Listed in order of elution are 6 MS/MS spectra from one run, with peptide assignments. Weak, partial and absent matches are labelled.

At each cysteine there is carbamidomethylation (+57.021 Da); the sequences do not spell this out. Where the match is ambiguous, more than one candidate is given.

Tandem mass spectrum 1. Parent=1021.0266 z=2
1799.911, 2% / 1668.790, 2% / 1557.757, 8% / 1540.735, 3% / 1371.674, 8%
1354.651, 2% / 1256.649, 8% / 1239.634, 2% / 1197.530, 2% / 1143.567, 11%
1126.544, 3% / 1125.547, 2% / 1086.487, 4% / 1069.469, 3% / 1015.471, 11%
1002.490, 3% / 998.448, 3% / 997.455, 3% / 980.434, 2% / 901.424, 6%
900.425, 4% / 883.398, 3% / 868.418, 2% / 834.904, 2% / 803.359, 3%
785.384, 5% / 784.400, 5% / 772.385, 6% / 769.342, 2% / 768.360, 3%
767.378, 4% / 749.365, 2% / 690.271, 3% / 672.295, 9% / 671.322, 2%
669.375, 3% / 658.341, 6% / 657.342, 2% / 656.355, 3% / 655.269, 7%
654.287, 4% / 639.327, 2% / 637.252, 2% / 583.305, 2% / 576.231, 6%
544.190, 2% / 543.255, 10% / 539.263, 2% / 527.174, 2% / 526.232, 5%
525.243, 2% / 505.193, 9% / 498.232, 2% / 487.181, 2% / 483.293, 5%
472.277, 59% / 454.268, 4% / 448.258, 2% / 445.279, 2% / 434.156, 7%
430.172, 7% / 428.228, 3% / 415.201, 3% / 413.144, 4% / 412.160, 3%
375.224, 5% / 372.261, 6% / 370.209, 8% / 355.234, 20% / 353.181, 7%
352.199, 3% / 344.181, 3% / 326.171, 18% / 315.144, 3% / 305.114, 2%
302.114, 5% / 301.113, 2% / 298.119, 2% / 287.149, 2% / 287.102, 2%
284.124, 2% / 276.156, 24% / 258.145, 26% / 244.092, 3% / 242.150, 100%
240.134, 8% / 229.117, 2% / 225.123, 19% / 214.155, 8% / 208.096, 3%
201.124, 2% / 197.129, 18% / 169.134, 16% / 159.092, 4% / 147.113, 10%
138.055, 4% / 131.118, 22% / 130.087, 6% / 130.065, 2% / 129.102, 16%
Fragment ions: 147.113 y(1); 276.156 y(2); 375.224 y(3); 472.277 y(4); 658.341 y(6); 772.385 y(7); 901.424 y(8); 1015.471 y(9); 1143.567 y(10); 1256.649 y(11); 1371.674 y(12); 1557.757 y(13); 242.150 b(2); 355.234 b(3); 483.293 b(4); 669.375 b(5); 784.400 b(6); 129.102 y(1)-H2O; 130.087 y(1)-NH3; 258.145 y(2)-H2O; 454.268 y(4)-H2O; 583.305 y(5)-H2O; 997.455 y(9)-H2O; 998.448 y(9)-NH3; 1125.547 y(10)-H2O; 1126.544 y(10)-NH3; 1239.634 y(11)-NH3; 1354.651 y(12)-NH3; 1540.735 y(13)-NH3; 1668.790 y(14)-NH3; 834.904 y(14)-NH3++; 225.123 b(2)-NH3; 767.378 b(6)-NH3; 214.155 a(2); 169.134 int. PV-CO; 197.129 int. PV; 201.124 int. DI-CO; 229.117 int. DI; 244.092 int. NE; 284.124 int. GEP; 287.149 int. QW-CO; 301.113 int. ENG; 302.114 int. WD; 315.144 int. QW; 326.171 int. EPV; 370.209 int. QLQ; 415.201 int. WDI; 428.228 int. LQW; 430.172 int. QWD; 543.255 int. LQWD; 159.092 W immonium
First choice: IQLQWDIKNENGEPVEK picked at isotope +1 (99%)
Theoretical neutral mass: 2039.0324 Da; Protein match: DUF2271 domain-containing protein (TDE_0525, Q73QB8); Position in protein: 106-122; Measured neutral mass: 2040.039 Da (M+1 peak)

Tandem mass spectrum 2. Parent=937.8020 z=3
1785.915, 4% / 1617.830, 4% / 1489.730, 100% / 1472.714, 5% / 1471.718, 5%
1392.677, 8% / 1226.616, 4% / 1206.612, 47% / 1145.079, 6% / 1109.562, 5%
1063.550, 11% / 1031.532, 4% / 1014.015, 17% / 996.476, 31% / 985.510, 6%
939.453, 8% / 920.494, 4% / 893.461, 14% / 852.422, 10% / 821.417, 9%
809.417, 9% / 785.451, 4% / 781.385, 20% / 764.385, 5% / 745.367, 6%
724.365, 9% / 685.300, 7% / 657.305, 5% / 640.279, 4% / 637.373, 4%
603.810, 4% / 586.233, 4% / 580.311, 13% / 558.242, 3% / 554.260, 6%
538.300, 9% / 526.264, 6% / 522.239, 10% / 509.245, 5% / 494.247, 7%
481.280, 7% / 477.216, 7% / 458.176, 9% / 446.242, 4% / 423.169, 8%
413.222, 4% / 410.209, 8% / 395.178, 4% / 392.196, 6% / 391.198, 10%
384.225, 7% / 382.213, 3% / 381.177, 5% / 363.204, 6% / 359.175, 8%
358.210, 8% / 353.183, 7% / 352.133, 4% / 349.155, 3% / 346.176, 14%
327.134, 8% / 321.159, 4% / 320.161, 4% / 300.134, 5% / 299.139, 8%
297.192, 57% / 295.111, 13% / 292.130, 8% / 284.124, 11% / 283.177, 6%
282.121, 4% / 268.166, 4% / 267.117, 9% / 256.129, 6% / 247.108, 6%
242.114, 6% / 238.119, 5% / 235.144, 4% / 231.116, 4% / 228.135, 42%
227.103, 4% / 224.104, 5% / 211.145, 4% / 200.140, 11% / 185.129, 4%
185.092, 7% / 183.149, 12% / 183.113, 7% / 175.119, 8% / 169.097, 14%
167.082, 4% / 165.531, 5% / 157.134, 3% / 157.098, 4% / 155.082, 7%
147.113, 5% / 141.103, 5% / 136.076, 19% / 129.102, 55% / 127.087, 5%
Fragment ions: 175.119 y(1); 526.264 y(4); 724.365 y(6); 781.385 y(7); 391.198 y(7)++; 852.422 y(8); 939.453 y(9); 996.476 y(10); 1109.562 y(11); 1206.612 y(12); 603.810 y(12)++; 1392.677 y(14); 1489.730 y(15); 745.367 y(15)++; 1617.830 y(16); 809.417 y(16)++; 1785.915 y(18); 893.461 y(18)++; 985.510 y(20)++; 1014.015 y(21)++; 1063.550 y(22)++; 1145.079 y(23)++; 1226.616 y(24)++; 228.135 b(3); 359.175 b(4); 522.239 b(5); 685.300 b(6); 321.159 y(2)-NH3; 1471.718 y(15)-H2O; 1472.714 y(15)-NH3; 200.140 a(3); 494.247 a(5); 657.305 a(6); 127.087 int. GP-CO; 129.102 int. VG-CO; 141.103 int. PA-CO; 155.082 int. GP; 157.098 int. VG; 167.082 int. PS-H2O; 169.097 int. PA; 183.149 int. PI-CO; 185.092 int. PS; 211.145 int. PI; 224.104 int. GPS-H2O; 227.103 int. EP; 231.116 int. VM; 238.119 int. SPA-H2O; 242.114 int. GPS; 256.129 int. SPA; 267.117 int. MY-CO; 268.166 int. PIG; 283.177 int. KPG; 284.124 int. PGE; 295.111 int. MY; 297.192 int. PAK; 299.139 int. YY-CO; 320.161 int. YVG; 327.134 int. YY; 353.183 int. PSPA; 381.177 int. PGEP; 384.225 int. SPAK; 458.176 int. MYY; 481.280 int. PSPAK; 580.311 int. PAKPGE; 136.076 Y immonium
First choice: GAVMYYVGPSPAKPGEPIGSAGPTTSYR picked at isotope +1 (99%)
Theoretical neutral mass: 2809.3745 Da; Protein match: Hydro-lyase, tartrate/fumarate family, beta subunit (TDE_1521, Q73MI7); Position in protein: 58-85; Measured neutral mass: 2810.384 Da (M+1 peak)

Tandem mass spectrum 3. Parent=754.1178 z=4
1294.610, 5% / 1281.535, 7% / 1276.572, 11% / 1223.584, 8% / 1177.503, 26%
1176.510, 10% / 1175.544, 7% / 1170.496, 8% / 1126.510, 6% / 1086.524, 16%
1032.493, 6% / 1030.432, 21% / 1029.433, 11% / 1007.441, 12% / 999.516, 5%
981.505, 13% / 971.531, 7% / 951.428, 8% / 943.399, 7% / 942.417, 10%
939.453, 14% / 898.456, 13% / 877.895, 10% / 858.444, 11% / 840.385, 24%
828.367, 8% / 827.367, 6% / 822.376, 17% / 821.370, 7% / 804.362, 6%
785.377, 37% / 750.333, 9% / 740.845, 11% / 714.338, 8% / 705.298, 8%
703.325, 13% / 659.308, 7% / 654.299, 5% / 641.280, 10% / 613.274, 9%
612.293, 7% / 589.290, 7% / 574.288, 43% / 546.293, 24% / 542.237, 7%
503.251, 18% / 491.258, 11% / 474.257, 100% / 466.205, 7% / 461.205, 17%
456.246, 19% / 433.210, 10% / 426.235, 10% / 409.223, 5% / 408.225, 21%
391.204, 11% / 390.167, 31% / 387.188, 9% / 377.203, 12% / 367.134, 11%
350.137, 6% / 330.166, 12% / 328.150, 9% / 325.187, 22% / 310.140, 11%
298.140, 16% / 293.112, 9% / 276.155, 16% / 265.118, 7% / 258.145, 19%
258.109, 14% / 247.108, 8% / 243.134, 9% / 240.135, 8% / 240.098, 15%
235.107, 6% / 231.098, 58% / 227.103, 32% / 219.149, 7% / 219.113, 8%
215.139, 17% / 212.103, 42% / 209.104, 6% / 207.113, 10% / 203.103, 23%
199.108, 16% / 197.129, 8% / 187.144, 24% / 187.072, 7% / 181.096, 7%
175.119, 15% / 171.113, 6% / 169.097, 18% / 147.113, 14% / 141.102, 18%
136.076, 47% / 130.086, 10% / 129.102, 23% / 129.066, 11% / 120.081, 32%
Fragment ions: 147.113 y(1); 276.155 y(2); 377.203 y(3); 474.257 y(4); 703.325 y(6); 840.385 y(7); 939.453 y(8); 1086.524 y(9); 1223.584 y(10); 612.293 y(10)++; 1294.610 y(11); 740.845 y(13)++; 822.376 y(14)++; 169.097 b(2); 298.140 b(3); 461.205 b(4); 574.288 b(5); 785.377 b(7); 999.516 b(9); 129.102 y(1)-H2O; 130.086 y(1)-NH3; 258.145 y(2)-H2O; 456.246 y(4)-H2O; 877.895 y(15)-NH3++; 942.417 y(16)-NH3++; 981.505 b(9)-H2O; 141.102 a(2); 433.210 a(4); 546.293 a(5); 171.113 int. PT-CO; 181.096 int. PT-H2O; 187.072 int. GE; 187.144 int. LT-CO; 197.129 int. LT-H2O; 199.108 int. PT; 203.103 int. TE-CO; 209.104 int. AH; 212.103 int. PN; 215.139 int. LT; 227.103 int. PE; 231.098 int. TE; 240.098 int. EQ-H2O; 243.134 int. IE; 258.109 int. EQ; 265.118 int. EY-CO; 293.112 int. EY; 310.140 int. PTE-H2O; 325.187 int. LPN; 328.150 int. PTE; 350.137 int. YGE; 367.134 int. HND; 390.167 int. PEY; 426.235 int. PNLT; 466.205 int. VHND; 503.251 int. PEYL; 120.081 F immonium; 136.076 Y immonium
First choice: APEYLPNLTIEQYGEAHFVHNDPTEK picked at isotope +1 (98%)
Theoretical neutral mass: 3011.4301 Da; Protein match: corrinoid adenosyltransferase (cobO, Q73R81); Position in protein: 50-75; Measured neutral mass: 3012.442 Da (M+1 peak)

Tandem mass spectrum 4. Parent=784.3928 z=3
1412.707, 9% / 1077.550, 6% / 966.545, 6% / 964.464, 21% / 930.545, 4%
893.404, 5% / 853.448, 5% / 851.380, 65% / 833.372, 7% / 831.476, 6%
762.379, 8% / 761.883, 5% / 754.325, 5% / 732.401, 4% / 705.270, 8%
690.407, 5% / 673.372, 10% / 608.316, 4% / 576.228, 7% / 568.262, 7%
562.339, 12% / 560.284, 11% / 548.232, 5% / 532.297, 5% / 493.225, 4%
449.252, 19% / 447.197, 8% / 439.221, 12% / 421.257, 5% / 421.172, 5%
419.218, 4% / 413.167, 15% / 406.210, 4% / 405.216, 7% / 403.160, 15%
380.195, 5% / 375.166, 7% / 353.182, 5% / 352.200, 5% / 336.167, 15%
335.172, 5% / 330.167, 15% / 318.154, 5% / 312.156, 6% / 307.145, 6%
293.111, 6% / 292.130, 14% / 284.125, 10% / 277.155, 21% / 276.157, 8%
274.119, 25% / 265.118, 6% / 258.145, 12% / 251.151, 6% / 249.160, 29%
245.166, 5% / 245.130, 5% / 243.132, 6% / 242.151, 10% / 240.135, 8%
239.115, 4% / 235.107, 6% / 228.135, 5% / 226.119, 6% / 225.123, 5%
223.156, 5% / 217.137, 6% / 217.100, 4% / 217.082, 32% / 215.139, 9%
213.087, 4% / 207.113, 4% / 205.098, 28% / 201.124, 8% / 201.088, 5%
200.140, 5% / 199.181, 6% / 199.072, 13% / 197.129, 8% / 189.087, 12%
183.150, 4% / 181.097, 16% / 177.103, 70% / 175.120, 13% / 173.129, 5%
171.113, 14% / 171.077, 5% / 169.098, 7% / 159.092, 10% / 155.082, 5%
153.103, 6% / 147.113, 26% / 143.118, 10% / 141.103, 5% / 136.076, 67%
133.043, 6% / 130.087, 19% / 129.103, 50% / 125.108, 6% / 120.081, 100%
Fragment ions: 147.113 y(1); 276.157 y(2); 439.221 y(3); 568.262 y(4); 754.325 y(6); 851.380 y(7); 964.464 y(8); 1077.550 y(9); 1412.707 y(12); 205.098 b(2); 292.130 b(3); 421.172 b(4); 129.103 y(1)-H2O; 130.087 y(1)-NH3; 258.145 y(2)-H2O; 833.372 y(7)-H2O; 761.883 y(13)-H2O++; 762.379 y(13)-NH3++; 274.119 b(3)-H2O; 403.160 b(4)-H2O; 177.103 a(2); 155.082 int. PG; 189.087 int. SE-CO; 199.072 int. SE-H2O; 207.113 int. FS-CO; 215.139 int. EI-CO; 217.082 int. SE; 217.100 int. FS-H2O; 223.156 int. HI-CO; 225.123 int. EI-H2O; 226.119 int. QP; 235.107 int. FS; 239.115 int. TH; 242.151 int. IQ; 243.132 int. EI; 249.160 int. IY-CO; 251.151 int. HI; 277.155 int. IY; 284.125 int. PGE; 312.156 int. SEI-H2O; 318.154 int. PTH-H2O; 330.167 int. SEI; 336.167 int. PTH; 352.200 int. THI; 405.216 int. YIQ; 413.167 int. PGEE; 449.252 int. PTHI; 562.339 int. PTHII; 576.228 int. PGEEY; 705.270 int. PGEEYE; 120.081 F immonium; 136.076 Y immonium
First choice: GFSEIYIQPTHIIPGEEYEK picked at isotope +1 (99%)
Theoretical neutral mass: 2349.1529 Da; Protein match: Cobalt chelatase (cbiK, Q73JB9); Position in protein: 73-92; Measured neutral mass: 2350.157 Da (M+1 peak)

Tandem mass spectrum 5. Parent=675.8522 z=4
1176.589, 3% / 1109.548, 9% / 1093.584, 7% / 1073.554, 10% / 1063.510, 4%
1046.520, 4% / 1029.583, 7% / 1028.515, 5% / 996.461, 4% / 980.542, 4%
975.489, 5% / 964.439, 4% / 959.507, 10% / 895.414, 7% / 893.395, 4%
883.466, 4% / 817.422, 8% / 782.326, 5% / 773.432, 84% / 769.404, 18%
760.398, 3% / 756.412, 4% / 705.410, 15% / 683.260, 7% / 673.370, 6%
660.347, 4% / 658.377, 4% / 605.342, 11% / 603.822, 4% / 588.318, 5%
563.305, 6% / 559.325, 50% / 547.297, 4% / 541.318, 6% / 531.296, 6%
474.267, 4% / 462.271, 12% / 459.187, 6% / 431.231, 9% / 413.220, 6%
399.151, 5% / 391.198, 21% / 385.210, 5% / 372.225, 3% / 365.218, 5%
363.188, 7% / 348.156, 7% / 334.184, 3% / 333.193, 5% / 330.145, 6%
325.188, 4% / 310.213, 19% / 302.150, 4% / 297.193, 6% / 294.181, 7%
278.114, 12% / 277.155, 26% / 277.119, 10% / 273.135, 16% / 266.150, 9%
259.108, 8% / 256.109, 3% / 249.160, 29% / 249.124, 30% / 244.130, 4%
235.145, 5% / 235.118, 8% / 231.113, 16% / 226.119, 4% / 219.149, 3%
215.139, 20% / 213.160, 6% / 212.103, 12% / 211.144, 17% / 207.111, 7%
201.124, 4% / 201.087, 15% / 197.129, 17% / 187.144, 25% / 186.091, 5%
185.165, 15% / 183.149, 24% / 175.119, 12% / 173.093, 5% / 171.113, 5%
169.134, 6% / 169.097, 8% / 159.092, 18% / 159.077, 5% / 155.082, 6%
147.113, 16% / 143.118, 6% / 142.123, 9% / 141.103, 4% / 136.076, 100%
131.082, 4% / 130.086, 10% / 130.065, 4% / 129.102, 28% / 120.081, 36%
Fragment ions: 147.113 y(1); 769.404 y(7); 385.210 y(7)++; 1093.584 y(11); 547.297 y(11)++; 277.119 b(2); 348.156 b(3); 129.102 y(1)-H2O; 130.086 y(1)-NH3; 201.124 y(2)-NH3; 372.225 y(4)-CH4SO; 705.410 y(7)-CH4SO; 1029.583 y(11)-CH4SO; 259.108 b(2)-H2O; 330.145 b(3)-H2O; 459.187 b(4)-H2O; 1073.554 b(20)-H2O++; 249.124 a(2); 120.081 F immonium
First choice: EFAEFVDKGCPLVIGGPLPHVM(ox)AAK picked at isotope +2 (60%); something else (40%)
Measured neutral mass: 2699.380 Da (M+2 peak)

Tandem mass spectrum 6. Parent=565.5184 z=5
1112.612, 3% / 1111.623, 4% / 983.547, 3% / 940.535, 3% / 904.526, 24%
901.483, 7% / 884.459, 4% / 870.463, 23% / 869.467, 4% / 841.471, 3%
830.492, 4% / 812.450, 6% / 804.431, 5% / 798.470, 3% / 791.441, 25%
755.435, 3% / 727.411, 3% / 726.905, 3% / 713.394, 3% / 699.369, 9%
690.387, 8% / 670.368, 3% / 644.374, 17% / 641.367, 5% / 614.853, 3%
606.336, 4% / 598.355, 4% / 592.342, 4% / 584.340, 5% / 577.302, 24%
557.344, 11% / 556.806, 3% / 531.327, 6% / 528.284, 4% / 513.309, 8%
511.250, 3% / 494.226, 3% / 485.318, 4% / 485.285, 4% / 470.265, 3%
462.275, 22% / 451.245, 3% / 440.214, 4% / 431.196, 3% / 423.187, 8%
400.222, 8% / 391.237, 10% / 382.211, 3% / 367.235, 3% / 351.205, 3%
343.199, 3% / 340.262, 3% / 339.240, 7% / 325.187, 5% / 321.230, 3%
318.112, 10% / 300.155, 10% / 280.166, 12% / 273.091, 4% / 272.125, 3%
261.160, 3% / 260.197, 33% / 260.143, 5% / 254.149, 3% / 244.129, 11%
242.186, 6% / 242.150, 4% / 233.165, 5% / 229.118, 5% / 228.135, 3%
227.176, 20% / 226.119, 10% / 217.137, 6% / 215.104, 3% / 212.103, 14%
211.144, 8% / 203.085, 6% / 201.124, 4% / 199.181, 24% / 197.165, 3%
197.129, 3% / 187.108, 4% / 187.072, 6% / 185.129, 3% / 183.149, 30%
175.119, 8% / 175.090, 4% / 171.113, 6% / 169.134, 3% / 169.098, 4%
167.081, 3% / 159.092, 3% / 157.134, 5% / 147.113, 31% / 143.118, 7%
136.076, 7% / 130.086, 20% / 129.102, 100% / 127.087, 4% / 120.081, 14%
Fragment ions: 147.113 y(1); 260.197 y(2); 391.237 y(3); 462.275 y(4); 577.302 y(5); 690.387 y(6); 804.431 y(7); 901.483 y(8); 451.245 y(8)++; 1111.623 y(10); 215.104 b(2); 343.199 b(3); 400.222 b(4); 513.309 b(5); 584.340 b(6); 699.369 b(7); 812.450 b(8); 528.284 b(10)++; 556.806 b(11)++; 606.336 b(12)++; 670.368 b(13)++; 726.905 b(14)++; 641.367 b(18)+++; 129.102 y(1)-H2O; 130.086 y(1)-NH3; 242.186 y(2)-H2O; 884.459 y(8)-NH3; 325.187 b(3)-H2O; 382.211 b(4)-H2O; 187.108 a(2); 242.150 int. GLA; 272.125 int. DGV; 300.155 int. LAD; 318.112 int. DAM; 339.240 int. KPI; 431.196 int. LDAM; 440.214 int. PNLD; 511.250 int. PNLDA; 727.411 b(14)++ isotope
First choice: VDKGLADLKDGVQLMKPIPNLDAMLK picked at isotope +1 (99%)
Theoretical neutral mass: 2821.5446 Da; Protein match: Fructose-bisphosphate aldolase class 1 (fda, Q73QV3); Position in protein: 103-128; Measured neutral mass: 2822.556 Da (M+1 peak)

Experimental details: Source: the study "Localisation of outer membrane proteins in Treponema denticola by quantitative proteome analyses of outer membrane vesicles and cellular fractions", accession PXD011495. The sample derives from Treponema denticola ATCC 35405. Label-free proteomics of Treponema denticola outer membrane vesicles and cellular fractions to localise outer membrane proteins and lipoproteins. Whole cell samples are compared with other fractions across replicates. Conditions of this sample: strain: ATCC 35405. Protease for the digest: trypsin. The measurements used Q Exactive as the mass spectrometer and HCD for fragmentation.